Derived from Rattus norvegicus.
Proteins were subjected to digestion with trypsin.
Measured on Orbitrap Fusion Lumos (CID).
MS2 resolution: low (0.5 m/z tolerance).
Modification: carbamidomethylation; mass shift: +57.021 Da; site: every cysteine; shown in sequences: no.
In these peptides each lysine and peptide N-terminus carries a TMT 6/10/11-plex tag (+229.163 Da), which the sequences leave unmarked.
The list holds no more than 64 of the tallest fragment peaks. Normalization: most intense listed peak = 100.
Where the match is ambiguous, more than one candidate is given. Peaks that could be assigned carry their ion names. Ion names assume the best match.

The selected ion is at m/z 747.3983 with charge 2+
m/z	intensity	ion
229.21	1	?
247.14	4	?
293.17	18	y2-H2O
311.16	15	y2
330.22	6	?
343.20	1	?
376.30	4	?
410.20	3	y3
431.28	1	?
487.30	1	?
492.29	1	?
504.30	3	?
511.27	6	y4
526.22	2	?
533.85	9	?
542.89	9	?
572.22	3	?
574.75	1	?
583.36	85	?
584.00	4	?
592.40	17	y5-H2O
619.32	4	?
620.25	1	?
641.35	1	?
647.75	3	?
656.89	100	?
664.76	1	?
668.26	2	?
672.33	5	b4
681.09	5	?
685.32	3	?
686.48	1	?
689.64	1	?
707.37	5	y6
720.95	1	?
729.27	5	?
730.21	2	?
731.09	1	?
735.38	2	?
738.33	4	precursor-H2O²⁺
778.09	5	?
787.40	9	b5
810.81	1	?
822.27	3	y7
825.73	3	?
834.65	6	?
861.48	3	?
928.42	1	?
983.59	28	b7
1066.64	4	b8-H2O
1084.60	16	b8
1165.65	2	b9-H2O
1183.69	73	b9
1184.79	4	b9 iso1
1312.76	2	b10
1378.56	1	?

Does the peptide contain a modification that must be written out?
No reportable modification.

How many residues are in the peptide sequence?
The peptide is 11 residues long.

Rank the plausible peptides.
#1 LTVEDPVTVEY: high, 99%